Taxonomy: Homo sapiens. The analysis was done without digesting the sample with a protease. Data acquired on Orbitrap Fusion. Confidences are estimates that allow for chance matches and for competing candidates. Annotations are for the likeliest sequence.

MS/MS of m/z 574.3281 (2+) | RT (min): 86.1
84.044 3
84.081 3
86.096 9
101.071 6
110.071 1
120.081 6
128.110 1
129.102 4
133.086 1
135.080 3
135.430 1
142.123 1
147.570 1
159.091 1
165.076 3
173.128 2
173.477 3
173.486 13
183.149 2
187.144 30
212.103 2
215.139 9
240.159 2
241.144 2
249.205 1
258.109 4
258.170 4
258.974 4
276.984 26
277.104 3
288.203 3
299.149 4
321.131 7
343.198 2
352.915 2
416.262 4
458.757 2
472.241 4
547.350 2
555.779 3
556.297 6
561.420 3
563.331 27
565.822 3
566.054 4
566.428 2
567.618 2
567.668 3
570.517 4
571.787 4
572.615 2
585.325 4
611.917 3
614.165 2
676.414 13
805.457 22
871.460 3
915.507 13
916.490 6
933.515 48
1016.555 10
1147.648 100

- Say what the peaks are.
  84.044 = E-H2O immonium; 86.096 = L/I immonium; 101.071 = Q immonium; 120.081 = F immonium; 187.144 = a2; 215.139 = b2; 258.109 = int. QE; 288.203 = y2; 343.198 = b3; 416.262 = y3; 472.241 = b4; 563.331 = y4; 585.325 = b5; 676.414 = y5; 805.457 = y6; 915.507 = y7-H2O; 916.490 = y7-NH3; 933.515 = y7; 1016.555 = b8; 1147.648 = p

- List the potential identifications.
  TLQEIFQRL
Probability: 99%

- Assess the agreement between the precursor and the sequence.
  The calculated value is m/z 574.3271, and the resulting error is +1.7 ppm.